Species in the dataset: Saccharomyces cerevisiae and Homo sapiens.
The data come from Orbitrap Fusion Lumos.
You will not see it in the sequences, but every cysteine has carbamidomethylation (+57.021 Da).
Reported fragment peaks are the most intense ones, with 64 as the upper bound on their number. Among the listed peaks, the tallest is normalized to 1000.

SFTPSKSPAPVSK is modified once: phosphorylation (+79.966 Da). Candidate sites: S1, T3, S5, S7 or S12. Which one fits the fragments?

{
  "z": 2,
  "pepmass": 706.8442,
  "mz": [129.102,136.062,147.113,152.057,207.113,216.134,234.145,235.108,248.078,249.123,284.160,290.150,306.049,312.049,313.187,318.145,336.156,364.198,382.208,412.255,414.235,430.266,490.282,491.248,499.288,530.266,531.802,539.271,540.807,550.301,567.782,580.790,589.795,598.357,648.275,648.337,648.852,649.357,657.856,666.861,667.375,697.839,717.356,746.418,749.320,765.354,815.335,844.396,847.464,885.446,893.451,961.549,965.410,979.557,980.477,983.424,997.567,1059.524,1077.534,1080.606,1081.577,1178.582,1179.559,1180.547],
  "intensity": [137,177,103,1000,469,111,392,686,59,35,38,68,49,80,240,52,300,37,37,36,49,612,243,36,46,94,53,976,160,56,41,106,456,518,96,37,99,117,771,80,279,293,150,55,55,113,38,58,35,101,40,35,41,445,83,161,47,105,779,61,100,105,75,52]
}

The peptide is SFTPSKS(+79.97)PAPVSK; the site is S7. Evidence: b6 at 648.337, y7 at 765.354 and y8 at 893.451. Fits S7. Does not fit S5. S7 accounts for b3 at 336.156, y10(2+) at 539.271 and y10 at 1077.534, which T3 cannot do. A modification at S7 accounts for y2 at 234.145, y4 at 430.266 and y6 at 598.357, whereas one at S12 does not.

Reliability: near certain
Interpreted peaks: 129.102 -> y1-H2O; 147.113 -> y1; 207.113 -> a2; 216.134 -> y2-H2O; 234.145 -> y2; 235.108 -> b2; 249.123 -> internal FT; 284.160 -> internal PVS; 313.187 -> internal PSK; 318.145 -> b3-H2O; 336.156 -> b3; 412.255 -> y4-H2O; 414.235 -> internal TPSK; 430.266 -> y4; 490.282 -> y10-H3PO4(2+); 530.266 -> y10-H2O(2+); 539.271 -> y10(2+); 540.807 -> y11-H3PO4(2+); 580.790 -> y11-H2O(2+); 589.795 -> y11(2+); 598.357 -> y6; 648.275 -> internal PSKS(+79.97)PA; 648.337 -> b6; 657.856 -> precursor-H3PO4(2+); 667.375 -> y7-H3PO4; 697.839 -> precursor-H2O(2+); 717.356 -> b7-H3PO4; 765.354 -> y7; 815.335 -> b7; 885.446 -> b9-H3PO4; 893.451 -> y8; 965.410 -> b9-H2O; 979.557 -> y10-H3PO4; 980.477 -> y9; 983.424 -> b9; 1059.524 -> y10-H2O; 1077.534 -> y10; 1080.606 -> y11-H3PO4; 1081.577 -> b11-H3PO4; 1178.582 -> y11